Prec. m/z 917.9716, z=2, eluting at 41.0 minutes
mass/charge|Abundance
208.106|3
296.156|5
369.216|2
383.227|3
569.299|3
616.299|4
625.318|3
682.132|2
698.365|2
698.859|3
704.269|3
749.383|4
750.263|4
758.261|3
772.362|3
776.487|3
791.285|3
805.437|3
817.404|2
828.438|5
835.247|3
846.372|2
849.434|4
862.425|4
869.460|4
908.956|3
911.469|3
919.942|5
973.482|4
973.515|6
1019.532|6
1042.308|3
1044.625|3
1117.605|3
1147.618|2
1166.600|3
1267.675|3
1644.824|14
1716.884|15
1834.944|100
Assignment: APTLGETFRPPTQTFAT
Probability: 90%
Modified residues: none
Theoretical neutral mass: 1833.9261 Da
Bonds covered: 6 of 16
Protein's organism: Caulobacter vibrioides
Order not shown by the fragments: A1-L4, G5-F8, P10-Q13, A16-T17
Peak identities: {"862.425": "y8", "383.227": "b4", "817.404": "b8", "698.859": "b13²⁺", "749.383": "b14²⁺", "1644.824": "b15", "849.434": "b16-H2O²⁺", "908.956": "precursor-H2O²⁺"}

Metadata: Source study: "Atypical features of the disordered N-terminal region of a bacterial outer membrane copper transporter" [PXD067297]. The sample was prepared from Caulobacter vibrioides NA1000. Sample details: strain: NA1000; medium: PYE. Proteins were proteolysed with trypsin. Recorded on timsTOF Pro.